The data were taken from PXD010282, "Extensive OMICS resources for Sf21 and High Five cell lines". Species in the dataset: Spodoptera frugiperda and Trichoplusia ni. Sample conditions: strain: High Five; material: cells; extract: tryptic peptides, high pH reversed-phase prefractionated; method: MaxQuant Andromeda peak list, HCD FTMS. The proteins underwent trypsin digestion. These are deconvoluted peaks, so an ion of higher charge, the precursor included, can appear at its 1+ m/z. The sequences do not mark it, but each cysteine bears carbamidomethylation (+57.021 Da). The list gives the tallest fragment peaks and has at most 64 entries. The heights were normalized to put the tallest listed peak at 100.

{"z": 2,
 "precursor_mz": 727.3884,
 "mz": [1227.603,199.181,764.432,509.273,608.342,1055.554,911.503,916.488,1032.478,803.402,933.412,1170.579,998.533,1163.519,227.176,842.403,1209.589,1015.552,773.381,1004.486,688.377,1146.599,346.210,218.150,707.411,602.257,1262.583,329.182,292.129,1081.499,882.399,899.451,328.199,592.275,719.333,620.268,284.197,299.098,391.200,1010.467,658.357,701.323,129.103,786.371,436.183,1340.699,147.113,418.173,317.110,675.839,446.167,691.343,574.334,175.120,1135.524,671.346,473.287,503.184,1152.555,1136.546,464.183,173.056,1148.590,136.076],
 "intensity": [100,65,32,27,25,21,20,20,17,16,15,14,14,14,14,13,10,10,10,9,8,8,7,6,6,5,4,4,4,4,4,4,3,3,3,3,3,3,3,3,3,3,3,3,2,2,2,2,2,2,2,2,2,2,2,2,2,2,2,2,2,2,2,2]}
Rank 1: LIGN[+0.9840]GSFGVVYQAK, 0.99
Mods: deamidation on N4 | Molecular formula: C67H104N16O20 | Error: +0.7 ppm | Share of listed intensity explained: 65% | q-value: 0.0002 | Residues whose order the peaks leave open: none
Assigned peaks: y1-H2O = 129.103, Y immonium = 136.076, y1 = 147.113, GN[+0.9840] internal = 173.056, a2 = 199.181, y2 = 218.150, b2 = 227.176, b3 = 284.197, YQ internal = 292.129, GN[+0.9840]GS internal = 317.110, y3-H2O = 328.199, y3-NH3 = 329.182, y3 = 346.210, VYQ internal = 391.200, y4 = 509.273, y5 = 608.342, y6 = 707.411, y7 = 764.432, y8 = 911.503, y9 = 998.533, y10 = 1055.554, y11 = 1170.579, y12-H2O = 1209.589, y12 = 1227.603, y13 = 1340.699